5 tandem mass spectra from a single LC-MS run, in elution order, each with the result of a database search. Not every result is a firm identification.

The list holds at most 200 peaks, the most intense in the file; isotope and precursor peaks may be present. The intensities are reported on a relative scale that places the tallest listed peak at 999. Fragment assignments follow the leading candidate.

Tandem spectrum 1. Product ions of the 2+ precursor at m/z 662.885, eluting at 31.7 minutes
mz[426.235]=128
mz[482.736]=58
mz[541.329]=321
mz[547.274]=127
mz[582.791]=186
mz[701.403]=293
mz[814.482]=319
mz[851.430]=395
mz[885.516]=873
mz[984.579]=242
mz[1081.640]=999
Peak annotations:
701.403 y6
814.482 y7
885.516 y8
984.579 y9
1081.640 y10
541.329 y10++
Putative peptide: DKPVALS(fo)IVQAR (prob. 0.35)

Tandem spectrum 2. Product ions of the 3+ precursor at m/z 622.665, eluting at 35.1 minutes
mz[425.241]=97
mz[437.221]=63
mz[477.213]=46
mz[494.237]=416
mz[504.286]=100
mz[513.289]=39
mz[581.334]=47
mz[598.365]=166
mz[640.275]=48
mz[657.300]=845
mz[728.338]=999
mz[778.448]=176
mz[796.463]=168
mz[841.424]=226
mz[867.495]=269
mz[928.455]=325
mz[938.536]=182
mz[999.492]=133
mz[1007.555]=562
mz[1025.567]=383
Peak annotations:
841.424 y7
928.455 y8
999.492 y9
867.495 b9
938.536 b10
1025.567 b11
513.289 b11++
425.241 b9-H2O++
1007.555 b11-H2O
504.286 b11-H2O++
Putative peptide: DPAKALTAVASGFFEN(deam)VK (prob. 0.35)

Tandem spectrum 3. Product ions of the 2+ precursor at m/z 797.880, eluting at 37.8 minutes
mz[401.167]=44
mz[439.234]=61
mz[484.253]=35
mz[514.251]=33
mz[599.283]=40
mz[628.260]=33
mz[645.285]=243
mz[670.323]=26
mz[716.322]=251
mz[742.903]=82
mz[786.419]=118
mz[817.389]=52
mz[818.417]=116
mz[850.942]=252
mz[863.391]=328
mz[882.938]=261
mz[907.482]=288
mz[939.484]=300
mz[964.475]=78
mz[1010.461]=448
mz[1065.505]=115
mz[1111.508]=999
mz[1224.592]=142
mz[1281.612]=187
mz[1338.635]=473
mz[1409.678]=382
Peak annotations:
645.285 y5
716.322 y6
863.391 y7
1010.461 y8
1111.508 y9
1224.592 y10
1281.612 y11
1338.635 y12
1409.678 y13
484.253 b6
628.260 y5-NH3
Putative peptide: GQAGGLTFFAPS(fo)EER (prob. 0.85)

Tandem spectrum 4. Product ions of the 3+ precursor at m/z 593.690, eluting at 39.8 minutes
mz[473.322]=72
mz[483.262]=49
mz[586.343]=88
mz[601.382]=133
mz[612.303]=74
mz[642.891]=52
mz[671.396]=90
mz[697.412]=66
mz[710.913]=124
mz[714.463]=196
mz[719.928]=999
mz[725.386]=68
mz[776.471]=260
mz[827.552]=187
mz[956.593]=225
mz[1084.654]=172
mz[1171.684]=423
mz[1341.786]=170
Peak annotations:
473.322 y3
601.382 y4
714.463 y5
827.552 y6
956.593 y7
1084.654 y8
1171.684 y9
586.343 y9++
642.891 y10++
1341.786 y11
671.396 y11++
719.928 y12++
776.471 y13++
710.913 y12-H2O++
483.262 int(PGLSQ)
612.303 int(PGLSQE)
Putative peptide: VQLPGLSQELLQK(cam)LR (prob. 0.70)

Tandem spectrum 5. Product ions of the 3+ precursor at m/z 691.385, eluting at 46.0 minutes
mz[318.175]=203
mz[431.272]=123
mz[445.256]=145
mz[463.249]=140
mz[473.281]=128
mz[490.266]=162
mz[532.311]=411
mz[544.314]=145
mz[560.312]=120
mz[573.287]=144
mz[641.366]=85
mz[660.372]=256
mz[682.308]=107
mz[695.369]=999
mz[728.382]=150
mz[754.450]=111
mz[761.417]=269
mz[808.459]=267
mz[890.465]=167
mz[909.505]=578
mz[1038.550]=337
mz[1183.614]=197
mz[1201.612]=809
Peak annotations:
532.311 y5
695.369 y6
808.459 y7
909.505 y8
1038.550 y9
1201.612 y10
544.314 b5-H2O
641.366 b6-H2O
754.450 b7-H2O
Putative peptide: YIVSVPLVYETLYSGIQK (prob. 0.90)

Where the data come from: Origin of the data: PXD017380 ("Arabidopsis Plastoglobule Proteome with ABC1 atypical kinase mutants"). Species sampled: Arabidopsis thaliana. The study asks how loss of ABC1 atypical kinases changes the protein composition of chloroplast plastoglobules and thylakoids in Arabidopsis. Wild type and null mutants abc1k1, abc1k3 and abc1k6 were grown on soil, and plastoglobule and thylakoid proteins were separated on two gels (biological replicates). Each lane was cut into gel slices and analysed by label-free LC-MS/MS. Sample details: strain: Col-0; time: 2.5 weeks growth; medium: soil, 16 hour photoperiod. Proteolysis: trypsin. Which instrument? Q Exactive.